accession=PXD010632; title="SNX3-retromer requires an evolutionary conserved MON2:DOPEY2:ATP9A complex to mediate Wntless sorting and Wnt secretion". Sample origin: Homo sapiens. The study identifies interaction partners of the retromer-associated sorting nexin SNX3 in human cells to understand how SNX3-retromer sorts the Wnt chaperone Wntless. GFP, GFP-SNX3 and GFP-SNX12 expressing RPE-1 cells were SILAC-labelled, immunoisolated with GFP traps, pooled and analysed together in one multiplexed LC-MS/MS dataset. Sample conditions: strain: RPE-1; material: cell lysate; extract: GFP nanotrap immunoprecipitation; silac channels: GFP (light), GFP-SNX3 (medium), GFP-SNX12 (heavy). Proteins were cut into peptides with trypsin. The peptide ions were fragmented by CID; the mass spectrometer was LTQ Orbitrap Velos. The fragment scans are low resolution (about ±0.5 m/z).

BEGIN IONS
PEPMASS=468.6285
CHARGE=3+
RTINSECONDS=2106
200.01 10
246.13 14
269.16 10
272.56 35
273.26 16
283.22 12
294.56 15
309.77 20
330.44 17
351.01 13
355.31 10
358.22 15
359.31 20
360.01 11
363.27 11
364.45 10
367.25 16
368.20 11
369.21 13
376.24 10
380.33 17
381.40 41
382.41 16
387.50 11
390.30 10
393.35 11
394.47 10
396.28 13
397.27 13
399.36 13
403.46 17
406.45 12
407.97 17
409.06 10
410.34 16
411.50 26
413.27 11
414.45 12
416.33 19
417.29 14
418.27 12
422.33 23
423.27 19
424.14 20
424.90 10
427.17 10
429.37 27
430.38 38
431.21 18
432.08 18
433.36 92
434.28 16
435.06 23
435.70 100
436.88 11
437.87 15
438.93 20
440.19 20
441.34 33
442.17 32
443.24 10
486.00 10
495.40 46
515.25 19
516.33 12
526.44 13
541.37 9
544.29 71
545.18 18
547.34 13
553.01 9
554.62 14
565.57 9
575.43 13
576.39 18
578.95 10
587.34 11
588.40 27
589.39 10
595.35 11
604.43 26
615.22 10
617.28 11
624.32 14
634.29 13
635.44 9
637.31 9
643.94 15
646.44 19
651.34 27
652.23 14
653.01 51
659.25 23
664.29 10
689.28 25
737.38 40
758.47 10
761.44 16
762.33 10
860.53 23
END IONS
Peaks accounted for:
mz,ion
390.30,y3
544.29,y5
272.56,y5^2
659.25,y6
330.44,y6^2
758.47,y7
604.43,y11^2
653.01,y12^2
435.70,y12^3
547.34,b5
646.44,b6
860.53,b8
545.18,y5 M+1
Plausible peptides:
1. VPVK(+8)DVVDPGK(+8)VK(+8) (high, 99%)
Formula: C45[13C]18H110N10[15N]6O18 | Calculated monoisotopic mass: 1402.8610 Da | From protein: Filamin-C (FLNC, Q14315) | Measured neutral mass: 1402.864 Da | Stretches of unproven order: V3-D5, P9-G10, K11-K13